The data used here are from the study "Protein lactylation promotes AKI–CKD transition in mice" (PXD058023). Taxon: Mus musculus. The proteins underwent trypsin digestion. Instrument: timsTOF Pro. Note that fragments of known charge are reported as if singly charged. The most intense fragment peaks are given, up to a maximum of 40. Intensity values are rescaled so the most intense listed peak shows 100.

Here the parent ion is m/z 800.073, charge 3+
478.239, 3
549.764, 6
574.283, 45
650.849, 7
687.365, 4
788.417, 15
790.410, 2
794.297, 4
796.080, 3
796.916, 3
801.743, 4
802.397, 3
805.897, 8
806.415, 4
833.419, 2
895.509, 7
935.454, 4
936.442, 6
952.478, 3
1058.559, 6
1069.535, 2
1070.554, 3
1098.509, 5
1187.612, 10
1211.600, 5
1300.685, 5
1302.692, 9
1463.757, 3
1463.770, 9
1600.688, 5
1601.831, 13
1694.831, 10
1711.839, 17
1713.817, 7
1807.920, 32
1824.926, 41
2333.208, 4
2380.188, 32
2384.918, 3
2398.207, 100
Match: VVIHSPYVYEIYM[Oxidation]TLPSENK
Confidence: fairly confident, 90%
Mods: oxidation on M13
Calculated monoisotopic mass: 2397.1926 Da
Bond coverage: 9 of 19
Protein match: Acyl-coenzyme A diphosphatase NUDT19 (Nudt19, P11930)
Position in protein: 321-340
Species: Mus musculus
Peak identities: 574.283 is y5+, 687.365 is y6+ +L, 788.417 is y7+ +T, 935.454 is y8+ +M[Oxidation], 1098.509 is y9+ +Y, 549.764 is y9++, 1211.600 is y10+ +I, 895.509 is b8+, 1058.559 is b9+ +Y, 1187.612 is b10+ +E, 1300.685 is b11+ +I, 650.849 is b11++, 1463.757 is b12+ +Y, 805.897 is b13++ +M[Oxidation], 1711.839 is b14+ +T, 1824.926 is b15+ +L, 1069.535 is b18++ +PSE, 952.478 is b16-H2O++, 2398.207 is precursor+